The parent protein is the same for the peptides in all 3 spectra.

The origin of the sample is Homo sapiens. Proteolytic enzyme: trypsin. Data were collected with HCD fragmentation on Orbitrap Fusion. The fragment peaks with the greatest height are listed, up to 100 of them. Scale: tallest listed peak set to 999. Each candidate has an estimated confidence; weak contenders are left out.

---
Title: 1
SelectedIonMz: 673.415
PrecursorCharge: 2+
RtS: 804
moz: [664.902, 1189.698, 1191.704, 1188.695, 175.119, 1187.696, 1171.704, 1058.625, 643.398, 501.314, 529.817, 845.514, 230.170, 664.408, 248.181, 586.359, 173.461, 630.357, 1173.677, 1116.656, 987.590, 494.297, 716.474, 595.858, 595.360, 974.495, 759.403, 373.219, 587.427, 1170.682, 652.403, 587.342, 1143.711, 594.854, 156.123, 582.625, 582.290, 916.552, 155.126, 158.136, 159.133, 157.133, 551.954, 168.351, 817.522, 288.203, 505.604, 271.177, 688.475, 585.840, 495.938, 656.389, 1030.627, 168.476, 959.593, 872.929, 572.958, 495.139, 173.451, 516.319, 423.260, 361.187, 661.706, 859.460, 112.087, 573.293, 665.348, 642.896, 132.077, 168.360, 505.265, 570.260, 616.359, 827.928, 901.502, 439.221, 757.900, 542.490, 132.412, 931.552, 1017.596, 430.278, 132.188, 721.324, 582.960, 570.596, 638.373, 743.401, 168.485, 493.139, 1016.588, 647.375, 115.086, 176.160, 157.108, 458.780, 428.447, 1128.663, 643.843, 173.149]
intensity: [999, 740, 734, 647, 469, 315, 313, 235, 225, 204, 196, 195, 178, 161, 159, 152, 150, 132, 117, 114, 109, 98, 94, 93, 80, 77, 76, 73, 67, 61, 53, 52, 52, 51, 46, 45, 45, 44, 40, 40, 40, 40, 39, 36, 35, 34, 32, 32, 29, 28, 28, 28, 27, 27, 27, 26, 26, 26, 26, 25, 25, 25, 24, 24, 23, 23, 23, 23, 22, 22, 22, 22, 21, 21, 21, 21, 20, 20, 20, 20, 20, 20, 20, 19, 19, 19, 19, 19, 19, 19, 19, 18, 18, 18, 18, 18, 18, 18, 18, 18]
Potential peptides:
  (+229.16)-K(+229.16)EEAAALR	very strong, 99%
Fragment ions:
immonium R-NH3: 112.09
y1-H2O: 157.11
y1: 175.12
intact tag: 230.17
y2-NH3: 271.18
y2: 288.20
y4: 430.28
b4 2+: 458.78
b5 2+: 494.30
y5: 501.31
b6 2+: 529.82
b7 2+: 586.36
b1: 587.43
y6: 630.36
p-H2O 2+: 664.41
p-NH3 2+: 664.90
a2: 688.48
b2: 716.47
y7: 759.40
a3: 817.52
b3: 845.51
b4: 916.55
a5: 959.59
b5: 987.59
a6: 1030.63
b6: 1058.63
a7: 1143.71
b7: 1171.70

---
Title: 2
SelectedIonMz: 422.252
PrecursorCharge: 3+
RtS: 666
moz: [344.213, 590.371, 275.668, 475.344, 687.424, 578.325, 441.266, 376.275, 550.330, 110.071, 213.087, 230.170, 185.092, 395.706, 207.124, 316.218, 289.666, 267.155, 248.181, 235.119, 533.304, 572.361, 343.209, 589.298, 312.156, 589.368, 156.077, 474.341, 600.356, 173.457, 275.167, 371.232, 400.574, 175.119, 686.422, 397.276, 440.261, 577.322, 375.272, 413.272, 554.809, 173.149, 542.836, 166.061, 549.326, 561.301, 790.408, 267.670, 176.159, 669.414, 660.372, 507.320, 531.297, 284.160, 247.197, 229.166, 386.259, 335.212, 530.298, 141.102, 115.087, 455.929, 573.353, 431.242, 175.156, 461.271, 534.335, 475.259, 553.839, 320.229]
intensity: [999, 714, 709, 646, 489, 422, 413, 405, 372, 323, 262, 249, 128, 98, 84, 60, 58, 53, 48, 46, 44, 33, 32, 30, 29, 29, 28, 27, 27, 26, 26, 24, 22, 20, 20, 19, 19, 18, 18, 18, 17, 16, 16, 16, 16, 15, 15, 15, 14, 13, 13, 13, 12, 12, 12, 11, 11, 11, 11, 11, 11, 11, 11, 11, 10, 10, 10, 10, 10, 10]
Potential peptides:
  (+229.16)-NPHPDVK(+229.16)	very strong, 99%
Fragment ions:
immonium H: 110.07
int PD-CO: 185.09
int PH-CO: 207.12
int PD: 213.09
intact tag: 230.17
int PH: 235.12
b3 2+: 289.67
int PDV: 312.16
a1: 316.22
y4-H2O 2+: 335.21
b1: 344.21
y1: 376.28
b5 2+: 395.71
a2: 413.27
b2: 441.27
y6 2+: 461.27
y2: 475.34
a3: 550.33
b3-NH3: 561.30
y3-H2O: 572.36
b3: 578.33
y3: 590.37
y4-H2O: 669.41
y4: 687.42
b5: 790.41

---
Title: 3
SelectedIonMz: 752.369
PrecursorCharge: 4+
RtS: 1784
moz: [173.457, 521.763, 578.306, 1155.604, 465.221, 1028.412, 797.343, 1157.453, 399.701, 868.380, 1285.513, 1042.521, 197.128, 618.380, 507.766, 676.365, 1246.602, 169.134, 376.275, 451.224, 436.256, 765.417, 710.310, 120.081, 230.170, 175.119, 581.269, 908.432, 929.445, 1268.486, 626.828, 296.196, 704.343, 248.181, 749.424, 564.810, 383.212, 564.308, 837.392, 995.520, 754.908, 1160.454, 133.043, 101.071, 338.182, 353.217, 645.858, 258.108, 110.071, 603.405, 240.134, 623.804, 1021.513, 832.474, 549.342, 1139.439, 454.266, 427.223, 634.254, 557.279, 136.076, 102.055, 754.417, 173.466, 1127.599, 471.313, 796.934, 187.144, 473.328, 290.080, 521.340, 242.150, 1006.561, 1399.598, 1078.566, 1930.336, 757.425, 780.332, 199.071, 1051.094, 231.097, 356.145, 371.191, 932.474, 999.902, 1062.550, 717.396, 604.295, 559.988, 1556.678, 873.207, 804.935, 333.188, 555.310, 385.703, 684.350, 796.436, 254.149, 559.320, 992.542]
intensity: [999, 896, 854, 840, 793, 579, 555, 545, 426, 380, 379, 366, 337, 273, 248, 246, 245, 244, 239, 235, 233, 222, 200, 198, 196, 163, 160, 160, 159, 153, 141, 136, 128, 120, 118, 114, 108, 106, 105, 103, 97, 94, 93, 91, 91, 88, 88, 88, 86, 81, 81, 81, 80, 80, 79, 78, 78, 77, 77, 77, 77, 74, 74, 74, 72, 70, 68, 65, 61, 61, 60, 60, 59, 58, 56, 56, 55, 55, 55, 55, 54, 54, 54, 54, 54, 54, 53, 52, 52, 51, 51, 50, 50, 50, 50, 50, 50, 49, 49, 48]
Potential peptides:
  (+229.16)-TSHENMLIPVVGTLQEC(+57.02)ASEENYR	very strong, 99%
Fragment ions:
immonium Q: 101.07
immonium E: 102.06
immonium H: 110.07
immonium C(cam): 133.04
immonium Y: 136.08
int PV-CO: 169.13
y1: 175.12
int PV: 197.13
intact tag: 230.17
int LQ: 242.15
int QE: 258.11
int EC(+57.02): 290.08
int PVV: 296.20
y2: 338.18
int PVVG: 353.22
int LQE: 371.19
b5 2+: 399.70
int PVVGT: 454.27
b6 2+: 465.22
b7 2+: 521.76
b3: 555.31
b8 2+: 578.31
y4: 581.27
b9 2+: 626.83
y10-H2O 2+: 634.25
b10 2+: 676.37
b4: 684.35
y5: 710.31
b12 2+: 754.42
y6: 797.34
b13 2+: 804.94
y7: 868.38
y8: 1028.41
b7: 1042.52
y9-H2O: 1139.44
b8: 1155.60
y9: 1157.45
y10-NH3: 1268.49
y10: 1285.51
y13: 1556.68

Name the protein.
Outer dynein arm-docking complex subunit 2 (ODAD2, Q5T2S8).

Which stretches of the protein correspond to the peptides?
KEEAAALR (333-340), TSHENMLIPVVGTLQECASEENYR (643-666), NPHPDVK (849-855).

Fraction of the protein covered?
Out of 1044 residues, 39; that is 4%.